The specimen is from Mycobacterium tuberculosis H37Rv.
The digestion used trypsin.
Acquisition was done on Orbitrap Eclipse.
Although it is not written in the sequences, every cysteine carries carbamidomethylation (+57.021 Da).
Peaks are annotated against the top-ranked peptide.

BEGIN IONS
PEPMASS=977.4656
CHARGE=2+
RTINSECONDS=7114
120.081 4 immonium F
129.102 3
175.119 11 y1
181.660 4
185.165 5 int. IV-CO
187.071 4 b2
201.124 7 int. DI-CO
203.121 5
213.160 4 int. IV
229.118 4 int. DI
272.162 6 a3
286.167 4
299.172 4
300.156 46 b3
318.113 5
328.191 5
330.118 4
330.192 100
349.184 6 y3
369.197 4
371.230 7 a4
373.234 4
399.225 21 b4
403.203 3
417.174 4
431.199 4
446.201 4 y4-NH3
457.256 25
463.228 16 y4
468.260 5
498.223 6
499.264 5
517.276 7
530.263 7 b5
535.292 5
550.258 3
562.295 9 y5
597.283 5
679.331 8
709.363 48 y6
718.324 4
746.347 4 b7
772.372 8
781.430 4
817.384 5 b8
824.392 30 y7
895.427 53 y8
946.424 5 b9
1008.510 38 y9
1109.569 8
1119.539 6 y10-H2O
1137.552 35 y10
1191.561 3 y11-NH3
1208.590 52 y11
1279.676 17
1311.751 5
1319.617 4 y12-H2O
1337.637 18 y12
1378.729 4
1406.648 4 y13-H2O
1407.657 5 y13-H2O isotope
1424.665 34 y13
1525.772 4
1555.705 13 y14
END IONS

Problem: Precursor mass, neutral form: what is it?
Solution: Computed: 1952.917 Da. Method: (m/z − 1.00728) × 2.

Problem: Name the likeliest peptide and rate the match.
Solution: ADIVMSEAEIADFVNSSR (99%)